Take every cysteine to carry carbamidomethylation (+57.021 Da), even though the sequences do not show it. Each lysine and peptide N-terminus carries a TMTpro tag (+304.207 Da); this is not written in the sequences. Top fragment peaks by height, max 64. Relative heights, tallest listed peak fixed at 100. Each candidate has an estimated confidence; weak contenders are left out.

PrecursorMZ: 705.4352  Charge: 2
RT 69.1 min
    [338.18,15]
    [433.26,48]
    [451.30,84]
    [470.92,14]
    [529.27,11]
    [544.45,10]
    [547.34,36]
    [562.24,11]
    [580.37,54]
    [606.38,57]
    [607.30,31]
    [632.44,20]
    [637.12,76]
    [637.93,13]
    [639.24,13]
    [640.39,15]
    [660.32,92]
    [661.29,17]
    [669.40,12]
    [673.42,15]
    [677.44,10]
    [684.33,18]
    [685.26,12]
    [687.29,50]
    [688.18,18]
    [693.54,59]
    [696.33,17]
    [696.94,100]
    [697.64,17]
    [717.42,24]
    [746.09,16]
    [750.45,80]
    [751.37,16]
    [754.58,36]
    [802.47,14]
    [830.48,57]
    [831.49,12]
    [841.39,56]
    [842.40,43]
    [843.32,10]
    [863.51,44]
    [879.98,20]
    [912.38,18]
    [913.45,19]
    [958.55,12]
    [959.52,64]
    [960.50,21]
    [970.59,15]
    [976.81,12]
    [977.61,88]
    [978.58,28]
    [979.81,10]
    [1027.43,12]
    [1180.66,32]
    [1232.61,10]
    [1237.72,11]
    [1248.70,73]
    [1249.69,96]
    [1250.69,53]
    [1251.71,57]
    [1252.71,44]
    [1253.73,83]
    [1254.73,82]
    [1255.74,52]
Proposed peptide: QNIGLEK
Estimated confidence: good, 85%
Runners-up: QNLGIEK (speculative, 10%)
Mass alone cannot separate the I and L versions.
Modifications: only the fixed ones
Calculated monoisotopic mass: 1408.8535 Da
Matched intensity: 39%
Backbone bonds with an ion: 6 of 6
Explained peaks (first sequence):
mz,ion
433.26,b1
451.30,y1
529.27,b2-H2O
547.34,b2
562.24,y2-H2O
580.37,y2
632.44,a3
660.32,b3
661.29,b3 13C
693.54,y3
696.33,prec-H2O++
717.42,b4
750.45,y4
751.37,y4 13C
802.47,a5
830.48,b5
831.49,b5 13C
863.51,y5
959.52,b6
977.61,y6
978.58,y6 13C

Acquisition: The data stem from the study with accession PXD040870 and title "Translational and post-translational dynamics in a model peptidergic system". Source species: Rattus norvegicus. The protease used was trypsin. MS/MS on Orbitrap Fusion Lumos, fragmentation by CID. Fragment masses are of low resolution, good to about 0.5 m/z.